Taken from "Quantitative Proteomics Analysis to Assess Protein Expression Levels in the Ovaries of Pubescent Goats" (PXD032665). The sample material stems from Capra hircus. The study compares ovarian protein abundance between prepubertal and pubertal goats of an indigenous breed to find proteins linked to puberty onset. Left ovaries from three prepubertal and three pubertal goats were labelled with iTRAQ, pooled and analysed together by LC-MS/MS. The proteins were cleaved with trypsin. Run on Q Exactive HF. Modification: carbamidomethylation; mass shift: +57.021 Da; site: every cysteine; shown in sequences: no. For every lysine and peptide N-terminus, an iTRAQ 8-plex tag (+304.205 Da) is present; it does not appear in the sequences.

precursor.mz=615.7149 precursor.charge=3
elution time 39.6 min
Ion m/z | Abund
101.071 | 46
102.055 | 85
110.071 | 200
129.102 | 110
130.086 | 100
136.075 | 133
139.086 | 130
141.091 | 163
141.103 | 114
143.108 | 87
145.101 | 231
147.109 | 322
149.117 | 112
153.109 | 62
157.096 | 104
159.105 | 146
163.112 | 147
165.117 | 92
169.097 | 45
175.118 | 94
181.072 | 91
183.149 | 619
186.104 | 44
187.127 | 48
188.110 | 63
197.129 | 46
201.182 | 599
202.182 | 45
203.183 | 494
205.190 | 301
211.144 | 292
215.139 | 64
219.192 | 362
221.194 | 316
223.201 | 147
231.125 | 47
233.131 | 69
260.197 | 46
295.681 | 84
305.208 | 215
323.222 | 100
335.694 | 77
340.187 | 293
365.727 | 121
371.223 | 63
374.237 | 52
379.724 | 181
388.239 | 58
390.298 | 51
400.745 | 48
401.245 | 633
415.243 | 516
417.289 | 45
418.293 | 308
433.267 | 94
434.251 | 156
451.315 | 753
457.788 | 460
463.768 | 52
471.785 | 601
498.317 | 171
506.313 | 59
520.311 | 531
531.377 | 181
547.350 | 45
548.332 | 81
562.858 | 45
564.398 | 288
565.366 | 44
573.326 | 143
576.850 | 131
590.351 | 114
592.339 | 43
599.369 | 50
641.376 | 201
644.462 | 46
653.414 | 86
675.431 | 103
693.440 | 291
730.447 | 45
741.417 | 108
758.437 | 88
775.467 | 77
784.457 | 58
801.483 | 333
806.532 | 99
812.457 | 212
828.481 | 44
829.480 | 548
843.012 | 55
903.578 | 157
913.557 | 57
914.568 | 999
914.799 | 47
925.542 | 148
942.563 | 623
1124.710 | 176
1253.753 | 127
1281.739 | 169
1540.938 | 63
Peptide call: ERPAAIPIEIK (confidence 99%)
PTMs: only the fixed ones
Molecular formula: C70[13C]14H145N21[15N]2O22
Matched intensity: 46%
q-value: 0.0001
Annotation: 102.055 immonium E | 295.681 b2²⁺ | 305.208 cleaved tag | 335.694 b3-NH3²⁺ | 340.187 internal PIE | 379.724 b4²⁺ | 415.243 b5²⁺ | 434.251 b1 | 451.315 y1 | 471.785 b6²⁺ | 520.311 b7²⁺ | 564.398 y2 | 573.326 b2-NH3 | 576.850 b8²⁺ | 590.351 b2 | 641.376 b9²⁺ | 675.431 y3-H2O | 693.440 y3 | 730.447 a4 | 741.417 b4-NH3 | 758.437 b4 | 801.483 a5 | 806.532 y4 | 812.457 b5-NH3 | 829.480 b5 | 903.578 y5 | 914.568 a6 | 925.542 b6-NH3 | 942.563 b6 | 1281.739 b9